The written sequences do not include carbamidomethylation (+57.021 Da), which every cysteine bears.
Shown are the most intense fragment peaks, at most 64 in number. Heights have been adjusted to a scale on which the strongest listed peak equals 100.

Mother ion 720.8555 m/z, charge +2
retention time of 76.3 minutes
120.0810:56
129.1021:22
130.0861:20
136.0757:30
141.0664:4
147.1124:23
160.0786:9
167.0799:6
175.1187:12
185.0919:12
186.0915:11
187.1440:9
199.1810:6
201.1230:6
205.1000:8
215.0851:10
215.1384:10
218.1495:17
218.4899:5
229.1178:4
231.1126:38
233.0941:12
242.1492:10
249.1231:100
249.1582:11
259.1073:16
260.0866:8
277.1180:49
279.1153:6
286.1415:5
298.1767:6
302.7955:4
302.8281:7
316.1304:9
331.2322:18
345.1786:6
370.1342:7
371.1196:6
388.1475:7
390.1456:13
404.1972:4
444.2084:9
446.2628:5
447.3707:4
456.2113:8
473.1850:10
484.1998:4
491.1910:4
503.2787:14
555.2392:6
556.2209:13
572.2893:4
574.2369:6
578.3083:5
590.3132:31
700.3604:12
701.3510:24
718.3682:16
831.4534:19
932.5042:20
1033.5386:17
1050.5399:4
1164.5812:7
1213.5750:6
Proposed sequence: EFMTTLQSGDLAK - 0.99
Formula: C62H101N15O22S
Calculated monoisotopic mass: 1439.6966 Da
Precursor mass error: -0.1 ppm
Matched intensity: 68%
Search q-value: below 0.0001
Protein's organism: Proteus mirabilis
Observed mass: 1439.696 Da
Order not fixed by the main ion series: E1-F2
Peak assignments:
120.0810:56 (Imm-F)
129.1021:22 (y1-H2O)
130.0861:20 (y1-NH3)
136.0757:30 (?)
141.0664:4 (?)
147.1124:23 (y1)
160.0786:9 (?)
167.0799:6 (?)
175.1187:12 (?)
185.0919:12 (?)
186.0915:11 (?)
187.1440:9 (int. TL-CO)
199.1810:6 (?)
201.1230:6 (y2-NH3)
205.1000:8 (int. MT-CO)
215.0851:10 (int. MT-H2O)
215.1384:10 (int. TL)
218.1495:17 (y2)
218.4899:5 (?)
229.1178:4 (int. DL)
231.1126:38 (?)
233.0941:12 (int. MT)
242.1492:10 (int. LQ)
249.1231:100 (a2)
249.1582:11 (?)
259.1073:16 (b2-H2O)
260.0866:8 (int. SGD)
277.1180:49 (b2)
279.1153:6 (int. FM)
286.1415:5 (?)
298.1767:6 (?)
302.7955:4 (?)
302.8281:7 (?)
316.1304:9 (?)
331.2322:18 (y3)
345.1786:6 (?)
370.1342:7 (?)
371.1196:6 (?)
388.1475:7 (int. QSGD)
390.1456:13 (b3-H2O)
404.1972:4 (?)
444.2084:9 (?)
446.2628:5 (y4)
447.3707:4 (?)
456.2113:8 (?)
473.1850:10 (?)
484.1998:4 (?)
491.1910:4 (b4-H2O)
503.2787:14 (y5)
555.2392:6 (?)
556.2209:13 (?)
572.2893:4 (?)
574.2369:6 (?)
578.3083:5 (?)
590.3132:31 (y6)
700.3604:12 (y7-H2O)
701.3510:24 (y7-NH3)
718.3682:16 (y7)
831.4534:19 (y8)
932.5042:20 (y9)
1033.5386:17 (y10)
1050.5399:4 (?)
1164.5812:7 (y11)
1213.5750:6 (?)

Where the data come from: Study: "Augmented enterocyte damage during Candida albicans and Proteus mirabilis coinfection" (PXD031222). Species in the dataset: Candida albicans and Proteus mirabilis HI4320. Conditions of this sample: strain: HI4320; medium: KBM cell culture medium; treatment: none (unconditioned medium); time: 5 h. The digestion used trypsin. Which instrument? Q Exactive HF.